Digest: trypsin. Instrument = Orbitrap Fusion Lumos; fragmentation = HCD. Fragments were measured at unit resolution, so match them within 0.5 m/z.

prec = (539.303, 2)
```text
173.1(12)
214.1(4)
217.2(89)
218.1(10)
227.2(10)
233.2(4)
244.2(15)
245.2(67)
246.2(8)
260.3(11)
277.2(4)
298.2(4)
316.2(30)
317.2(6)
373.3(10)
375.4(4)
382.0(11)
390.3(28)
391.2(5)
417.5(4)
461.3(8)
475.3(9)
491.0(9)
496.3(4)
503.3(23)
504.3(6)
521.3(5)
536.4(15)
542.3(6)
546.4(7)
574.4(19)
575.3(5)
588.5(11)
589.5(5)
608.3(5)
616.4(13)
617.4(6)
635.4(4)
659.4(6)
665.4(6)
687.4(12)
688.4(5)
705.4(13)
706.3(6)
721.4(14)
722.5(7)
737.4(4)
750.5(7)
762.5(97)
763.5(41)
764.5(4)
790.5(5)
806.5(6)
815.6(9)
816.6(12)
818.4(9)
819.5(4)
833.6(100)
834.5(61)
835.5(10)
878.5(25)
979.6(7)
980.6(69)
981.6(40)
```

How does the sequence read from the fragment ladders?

At charge 2+, a precursor m/z of 539.303 gives a neutral mass of 1076.591 Da.

Beginning at water plus a proton (19.018), read the y ions from the C-terminus:
y2 260.3: +241.3 = a gap, perhaps K/Q + L/I
y3 373.3: +113.0 = L/I
y4 536.4: +163.1 = Y
y5 665.4: +129.0 = E
y6 762.5: +97.1 = P
y7 833.6: +71.1 = A
y8 980.6: +147.0 = F
The last y ion falls 97.0 short of MH+, which corresponds to P

Take a proton (1.007) as the start and read the b series from the N-terminus:
b2 245.2: +244.2 = a gap, perhaps D + E, or F + P, or L/I + M, or M(+15.99) + P
b3 316.2: +71.0 = A
b5 542.3: +226.1 = a gap, perhaps E + P, or L/I + L/I
b6 705.4: +163.1 = Y
b7 818.4: +113.0 = L/I
Mass difference, last b ion to MH+ minus H2O: 241.2 = a gap, perhaps K/Q + L/I

From these steps alone: PFAPEYL{241.3}. L is written for L/I.

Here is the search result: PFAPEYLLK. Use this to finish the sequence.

- LK: calculated 241.179, observed 241.3
The peptide's calculated mass is 1076.591 Da.

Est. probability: 99%
Assignments: 260.3 = y2, 373.3 = y3, 536.4 = y4, 665.4 = y5, 762.5 = y6, 382.0 = y6²⁺, 833.6 = y7, 417.5 = y7²⁺, 980.6 = y8, 491.0 = y8²⁺, 245.2 = b2, 316.2 = b3, 542.3 = b5, 705.4 = b6, 818.4 = b7, 815.6 = y7-H2O, 816.6 = y7-NH3, 227.2 = b2-H2O, 298.2 = b3-H2O, 687.4 = b6-H2O, 217.2 = a2, 790.5 = a7, 688.4 = b6-H2O 13C, 706.3 = b6 13C, 763.5 = y6 13C, 819.5 = b7 13C, 834.5 = y7 13C, 981.6 = y8 13C